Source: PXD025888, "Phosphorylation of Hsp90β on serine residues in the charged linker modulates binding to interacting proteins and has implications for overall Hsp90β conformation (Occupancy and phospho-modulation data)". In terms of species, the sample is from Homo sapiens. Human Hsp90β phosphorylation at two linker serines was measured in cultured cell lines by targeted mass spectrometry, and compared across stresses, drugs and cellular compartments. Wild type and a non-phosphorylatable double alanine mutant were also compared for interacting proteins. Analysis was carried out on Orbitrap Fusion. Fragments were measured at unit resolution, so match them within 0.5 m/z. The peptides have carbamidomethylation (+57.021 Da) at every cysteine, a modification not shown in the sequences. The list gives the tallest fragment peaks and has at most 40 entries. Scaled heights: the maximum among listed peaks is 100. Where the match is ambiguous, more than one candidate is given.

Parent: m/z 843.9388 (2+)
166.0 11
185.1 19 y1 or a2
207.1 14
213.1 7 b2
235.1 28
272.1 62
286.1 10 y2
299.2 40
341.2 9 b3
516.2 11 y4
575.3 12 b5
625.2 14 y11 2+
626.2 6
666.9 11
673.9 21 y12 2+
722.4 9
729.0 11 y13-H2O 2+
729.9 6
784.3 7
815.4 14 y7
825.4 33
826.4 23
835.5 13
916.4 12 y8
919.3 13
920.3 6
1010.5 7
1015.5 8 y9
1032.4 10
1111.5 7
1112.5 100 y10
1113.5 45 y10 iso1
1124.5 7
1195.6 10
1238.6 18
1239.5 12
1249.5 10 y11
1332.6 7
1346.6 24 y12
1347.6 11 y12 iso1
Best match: VLQPHPVTPSDTETR(+10.01) (prob. 0.99)
Chemical formula: C66[13C]6H117N17[15N]4O25
Precursor mass error: +1.1 ppm
Explained intensity: 48%
Measured neutral mass: 1685.863 Da
Order not shown by the fragments: V1-L2, P9-D11, T12-E13, T14-R15